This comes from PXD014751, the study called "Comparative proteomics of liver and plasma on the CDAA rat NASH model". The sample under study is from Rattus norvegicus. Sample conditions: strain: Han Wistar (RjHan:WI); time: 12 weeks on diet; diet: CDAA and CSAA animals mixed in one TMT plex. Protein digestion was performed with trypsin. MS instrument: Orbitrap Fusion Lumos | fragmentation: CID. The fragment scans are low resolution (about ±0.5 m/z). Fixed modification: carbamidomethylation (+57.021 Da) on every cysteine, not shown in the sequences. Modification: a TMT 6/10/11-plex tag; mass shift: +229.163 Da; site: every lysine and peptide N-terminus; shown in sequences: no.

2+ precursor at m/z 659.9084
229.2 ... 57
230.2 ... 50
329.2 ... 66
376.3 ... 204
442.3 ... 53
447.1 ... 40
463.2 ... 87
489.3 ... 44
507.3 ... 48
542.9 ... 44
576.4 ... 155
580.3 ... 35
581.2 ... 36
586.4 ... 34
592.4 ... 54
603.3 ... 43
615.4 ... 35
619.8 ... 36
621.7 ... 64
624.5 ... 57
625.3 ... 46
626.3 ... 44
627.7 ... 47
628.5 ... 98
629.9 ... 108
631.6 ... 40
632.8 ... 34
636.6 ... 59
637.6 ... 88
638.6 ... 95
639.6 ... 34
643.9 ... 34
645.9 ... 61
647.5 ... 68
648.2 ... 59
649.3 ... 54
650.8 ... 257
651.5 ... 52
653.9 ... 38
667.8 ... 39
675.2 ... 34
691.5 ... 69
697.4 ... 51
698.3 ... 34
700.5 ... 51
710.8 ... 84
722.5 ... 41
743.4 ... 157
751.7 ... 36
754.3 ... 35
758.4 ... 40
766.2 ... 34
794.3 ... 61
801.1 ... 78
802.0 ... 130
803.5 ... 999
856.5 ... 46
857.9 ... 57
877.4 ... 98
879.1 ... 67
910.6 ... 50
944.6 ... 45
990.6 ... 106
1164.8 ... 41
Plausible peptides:
  VLWDISK (0.99)
Modified residues: only the fixed ones | Chemical formula: C57[13C]8H105N11[15N]2O15 | Precursor error: -3.0 ppm | Bond coverage: 6 of 6 | Source protein: 17-beta-hydroxysteroid dehydrogenase 13 (Hsd17b13, Q5M875) | Precursor neutral mass: 1317.802 Da | Peptide ends: one end was not made by the enzyme
Peak labels: {"329.2": "b1", "376.3": "y1", "442.3": "b2", "463.2": "y2", "576.4": "y3", "628.5": "b3", "650.8": "prec-H2O++", "691.5": "y4", "743.4": "b4", "856.5": "b5", "877.4": "y5", "990.6": "y6"}